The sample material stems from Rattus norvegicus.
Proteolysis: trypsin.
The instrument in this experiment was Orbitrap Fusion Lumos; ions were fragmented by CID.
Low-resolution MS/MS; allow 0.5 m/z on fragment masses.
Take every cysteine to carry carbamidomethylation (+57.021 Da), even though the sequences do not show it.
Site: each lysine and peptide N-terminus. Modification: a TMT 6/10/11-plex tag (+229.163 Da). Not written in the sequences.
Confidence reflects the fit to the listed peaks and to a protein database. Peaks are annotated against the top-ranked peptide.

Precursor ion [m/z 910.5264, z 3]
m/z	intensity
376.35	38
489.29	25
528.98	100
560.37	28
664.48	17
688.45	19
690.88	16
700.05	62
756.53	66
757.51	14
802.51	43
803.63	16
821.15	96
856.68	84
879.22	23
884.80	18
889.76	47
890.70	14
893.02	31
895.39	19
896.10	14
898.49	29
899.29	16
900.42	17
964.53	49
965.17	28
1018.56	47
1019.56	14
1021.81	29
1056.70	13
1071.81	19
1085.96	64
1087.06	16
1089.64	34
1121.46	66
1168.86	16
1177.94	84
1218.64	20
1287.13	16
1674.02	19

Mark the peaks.
376.35 -> y_1; 489.29 -> y_2; 560.37 -> y_3; 688.45 -> y_4; 802.51 -> y_5; 1018.56 -> y_7; 1089.64 -> y_8; 1218.64 -> y_9; 1674.02 -> y_14; 895.39 -> y_15^2; 1056.70 -> b_6; 528.98 -> b_6^2; 664.48 -> b_9^2; 700.05 -> b_10^2; 756.53 -> b_11^2; 821.15 -> b_12^2; 856.68 -> b_13^2; 964.53 -> b_15^2; 1021.81 -> b_16^2; 1085.96 -> b_17^2; 1121.46 -> b_18^2; 1177.94 -> b_19^2; 900.42 -> y_6-NH3; 690.88 -> b_10-H2O^2; 1168.86 -> b_19-H2O^2; 898.49 -> b_14-NH3^2 or b_14-H2O^2; 803.63 -> y_5 iso1; 1019.56 -> y_7 iso1

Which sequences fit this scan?
TVKGPDGLTALEATDNQAIK
Chance of being right: 0.99
Lower-ranked matches: nothing close

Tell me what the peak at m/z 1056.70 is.
Peak m/z 1056.70 -> b_6: the first 6 residues (TVKGPD), charge 1+.